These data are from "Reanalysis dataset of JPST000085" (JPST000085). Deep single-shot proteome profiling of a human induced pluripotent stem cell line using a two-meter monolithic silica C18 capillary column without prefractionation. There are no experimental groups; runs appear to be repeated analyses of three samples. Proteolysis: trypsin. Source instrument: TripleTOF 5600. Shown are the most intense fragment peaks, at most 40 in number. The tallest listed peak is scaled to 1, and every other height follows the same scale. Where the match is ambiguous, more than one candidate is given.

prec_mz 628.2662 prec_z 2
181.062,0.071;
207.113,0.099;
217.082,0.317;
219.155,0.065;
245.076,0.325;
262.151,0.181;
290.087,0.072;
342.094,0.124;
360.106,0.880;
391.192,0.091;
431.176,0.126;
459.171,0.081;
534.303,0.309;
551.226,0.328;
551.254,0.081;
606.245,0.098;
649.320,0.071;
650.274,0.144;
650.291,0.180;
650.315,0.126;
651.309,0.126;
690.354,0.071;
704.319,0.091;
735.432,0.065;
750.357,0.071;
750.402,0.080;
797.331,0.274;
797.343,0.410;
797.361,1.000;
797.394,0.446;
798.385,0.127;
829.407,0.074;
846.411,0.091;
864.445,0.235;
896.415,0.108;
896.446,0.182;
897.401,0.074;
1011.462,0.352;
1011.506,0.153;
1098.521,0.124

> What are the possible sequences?
DEDVFVC(cam)ESR
How sure: 99%

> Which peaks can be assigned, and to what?
y2 262.151
y3 391.192
y4 551.226
y5 650.291
y6 797.361
y7 896.415
y8 1011.462
b2 245.076
b3 360.106
b4 459.171
b5 606.245
b3-18 342.094
a2 217.082
a4 431.176

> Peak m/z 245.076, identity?
At m/z 245.076: b2, corresponding to the first 2 residues (DE), charge 1+.

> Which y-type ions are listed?
y2, y3, y4, y5, y6, y7 and y8.